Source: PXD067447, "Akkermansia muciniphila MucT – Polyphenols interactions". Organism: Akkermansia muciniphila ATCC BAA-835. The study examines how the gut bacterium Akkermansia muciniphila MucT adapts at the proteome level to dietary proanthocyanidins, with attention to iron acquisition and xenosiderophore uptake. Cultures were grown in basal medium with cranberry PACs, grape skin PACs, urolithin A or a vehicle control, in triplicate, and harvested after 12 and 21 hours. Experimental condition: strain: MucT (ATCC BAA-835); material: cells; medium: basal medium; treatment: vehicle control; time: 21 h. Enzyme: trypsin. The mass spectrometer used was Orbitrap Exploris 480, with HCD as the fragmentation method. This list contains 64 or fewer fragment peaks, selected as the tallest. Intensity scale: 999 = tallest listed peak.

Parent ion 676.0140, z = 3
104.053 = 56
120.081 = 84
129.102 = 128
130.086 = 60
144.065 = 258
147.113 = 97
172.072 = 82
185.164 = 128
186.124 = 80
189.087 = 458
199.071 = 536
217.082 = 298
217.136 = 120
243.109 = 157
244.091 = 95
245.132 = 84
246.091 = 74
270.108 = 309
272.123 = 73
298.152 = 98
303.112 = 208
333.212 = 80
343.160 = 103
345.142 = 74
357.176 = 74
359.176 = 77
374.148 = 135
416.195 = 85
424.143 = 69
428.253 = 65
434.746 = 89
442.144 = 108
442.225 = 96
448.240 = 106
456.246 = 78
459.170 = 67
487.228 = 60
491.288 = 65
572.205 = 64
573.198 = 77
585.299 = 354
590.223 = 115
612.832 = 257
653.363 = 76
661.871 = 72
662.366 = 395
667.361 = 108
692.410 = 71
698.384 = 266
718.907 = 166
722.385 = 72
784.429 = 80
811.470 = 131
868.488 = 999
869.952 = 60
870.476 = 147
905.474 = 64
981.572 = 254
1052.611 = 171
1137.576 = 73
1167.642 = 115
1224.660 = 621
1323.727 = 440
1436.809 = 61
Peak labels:
m/z 147.11: y1
m/z 333.21: y3
m/z 448.24: y4
m/z 585.30: y5
m/z 698.38: y6
m/z 811.47: y7
m/z 868.49: y8
m/z 434.75: y8²⁺
m/z 981.57: y9
m/z 491.29: y9²⁺
m/z 1052.61: y10
m/z 1167.64: y11
m/z 1224.66: y12
m/z 612.83: y12²⁺
m/z 1323.73: y13
m/z 662.37: y13²⁺
m/z 1436.81: y14
m/z 718.91: y14²⁺
m/z 784.43: y15²⁺
m/z 905.47: y18²⁺
m/z 217.08: b2
m/z 345.14: b4
m/z 590.22: b6
m/z 129.10: y1-H2O
m/z 130.09: y1-NH3
m/z 653.36: y13-H2O²⁺
m/z 199.07: b2-H2O
m/z 270.11: b3-H2O
m/z 573.20: b6-NH3
m/z 189.09: a2
m/z 172.07: internal-GN
m/z 217.14: internal-MI-CO
m/z 243.11: internal-AGN
m/z 244.09: internal-GDA
m/z 245.13: internal-MI
m/z 246.09: internal-NM
m/z 272.12: internal-VGD
m/z 303.11: internal-GNM
m/z 343.16: internal-VGDA
m/z 357.18: internal-GDAI
m/z 359.18: internal-NMI
m/z 374.15: internal-AGNM
m/z 416.20: internal-GNMI
m/z 104.05: M immonium
Peptide: DTAGNMIVGDAIGLIHDSVK
Match probability: 99%
Next best: none in contention
Modifications: none | Chemical formula: C86H144N24O30S | Precursor error: +0.0 ppm | Matched intensity: 82% | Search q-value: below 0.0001 | Protein's organism: Akkermansia muciniphila | Precursor neutral mass: 2025.020 Da | Order not fixed by the main ion series: D1-T2, A3-G4, S18-V19